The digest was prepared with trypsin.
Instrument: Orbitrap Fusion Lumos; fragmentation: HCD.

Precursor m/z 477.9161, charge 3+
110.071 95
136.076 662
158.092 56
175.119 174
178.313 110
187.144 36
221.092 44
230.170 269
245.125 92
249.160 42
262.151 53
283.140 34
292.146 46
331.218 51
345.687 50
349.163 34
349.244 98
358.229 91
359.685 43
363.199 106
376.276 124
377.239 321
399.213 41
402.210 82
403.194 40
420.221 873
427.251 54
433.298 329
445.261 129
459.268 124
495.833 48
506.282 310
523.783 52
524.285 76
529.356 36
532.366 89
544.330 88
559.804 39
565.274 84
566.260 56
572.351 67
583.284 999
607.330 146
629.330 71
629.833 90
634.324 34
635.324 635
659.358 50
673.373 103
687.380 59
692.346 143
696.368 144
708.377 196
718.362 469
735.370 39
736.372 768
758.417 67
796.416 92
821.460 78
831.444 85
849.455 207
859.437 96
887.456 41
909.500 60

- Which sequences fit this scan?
    [+229.1629]-FEETLYGTSR [99%]

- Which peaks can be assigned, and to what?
  - 136.076: imm(Y)
- 158.092: y1-NH3
- 175.119: y1
- 221.092: internal YG
- 230.170: cleaved tag
- 245.125: y2-NH3
- 262.151: y2
- 283.140: y5-H2O(2+)
- 292.146: y5(2+)
- 349.244: a1
- 363.199: y3
- 377.239: b1
- 399.213: y7(2+)
- 402.210: y4-H2O
- 403.194: y4-NH3
- 420.221: y4
- 506.282: b2
- 565.274: y5-H2O
- 566.260: y5-NH3
- 583.284: y5
- 607.330: a3
- 635.324: b3
- 696.368: y6
- 708.377: a4
- 718.362: b4-H2O
- 736.372: b4
- 821.460: a5
- 831.444: b5-H2O
- 849.455: b5
Likely also present: [+229.1629]-LSGGDHIHAGTVVGK[+229.1629], 4+, precursor 477.28. Ions: y1 376.276, y2 433.298, y3 532.366, b4 544.330, b5 659.358, b6 796.416, b7 909.500